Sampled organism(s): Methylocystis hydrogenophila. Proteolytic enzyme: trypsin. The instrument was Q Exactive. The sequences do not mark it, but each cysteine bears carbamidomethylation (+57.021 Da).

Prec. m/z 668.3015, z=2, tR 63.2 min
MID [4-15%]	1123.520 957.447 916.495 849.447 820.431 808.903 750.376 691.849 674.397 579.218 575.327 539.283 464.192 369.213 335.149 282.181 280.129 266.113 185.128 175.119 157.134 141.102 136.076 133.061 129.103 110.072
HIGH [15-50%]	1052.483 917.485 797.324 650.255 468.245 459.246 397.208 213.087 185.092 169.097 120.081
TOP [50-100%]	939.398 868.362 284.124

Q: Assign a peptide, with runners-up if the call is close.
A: DPALAAFADECR 0.99

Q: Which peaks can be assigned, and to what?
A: b3+ = 284.124; y8+ = 939.398; y7+ = 868.362; y6+ = 797.324; b2+ = 213.087; y9+ = 1052.483; b4+ = 397.208; b5+ = 468.245; internal PA = 169.097; y5+ = 650.255; imm(F) = 120.081; a2+ = 185.092; y3+ = 464.192; y1+ = 175.119; b6+ = 539.283; b3-H2O+ = 266.113; y2+ = 335.149; y10+ = 1123.520; y4+ = 579.218; internal PAL = 282.181; a4+ = 369.213; internal PA-CO = 141.102; internal AL = 185.128; internal AL-CO = 157.134

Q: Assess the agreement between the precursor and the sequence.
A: The mass error is -3.0 ppm, as the calculated m/z is 668.3035.